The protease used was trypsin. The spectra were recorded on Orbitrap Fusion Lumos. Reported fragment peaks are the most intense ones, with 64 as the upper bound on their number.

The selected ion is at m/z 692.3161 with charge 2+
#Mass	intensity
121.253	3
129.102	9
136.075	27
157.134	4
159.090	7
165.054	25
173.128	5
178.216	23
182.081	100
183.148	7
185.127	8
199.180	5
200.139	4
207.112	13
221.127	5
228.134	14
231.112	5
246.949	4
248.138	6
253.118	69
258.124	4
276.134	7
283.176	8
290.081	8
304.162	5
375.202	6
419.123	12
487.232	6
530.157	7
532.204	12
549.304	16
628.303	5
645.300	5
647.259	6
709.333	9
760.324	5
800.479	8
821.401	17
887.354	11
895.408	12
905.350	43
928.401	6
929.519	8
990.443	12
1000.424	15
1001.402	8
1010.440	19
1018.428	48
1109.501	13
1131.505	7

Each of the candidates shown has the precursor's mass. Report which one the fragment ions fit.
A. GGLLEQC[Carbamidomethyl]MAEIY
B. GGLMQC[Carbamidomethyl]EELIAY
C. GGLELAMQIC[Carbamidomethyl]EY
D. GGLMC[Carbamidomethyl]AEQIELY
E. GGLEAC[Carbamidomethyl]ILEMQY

Candidate B, GGLMQC[Carbamidomethyl]EELIAY. Matching b and y ions: 2 for A, 8 for B, 2 for C, 2 for D and 2 for E.

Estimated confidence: confident
Assignments:
imm Y: 136.075
int IA-CO: 157.134
y1: 182.081
int IA: 185.127
a3: 200.139
b3: 228.134
y2: 253.118
int C[Carbamidomethyl]E: 290.081
int C[Carbamidomethyl]EE: 419.123
b5: 487.232
int C[Carbamidomethyl]EEL: 532.204
b6: 647.259
b8: 905.350
b9-H2O: 1000.424
b9-NH3: 1001.402
b9: 1018.428
b10: 1131.505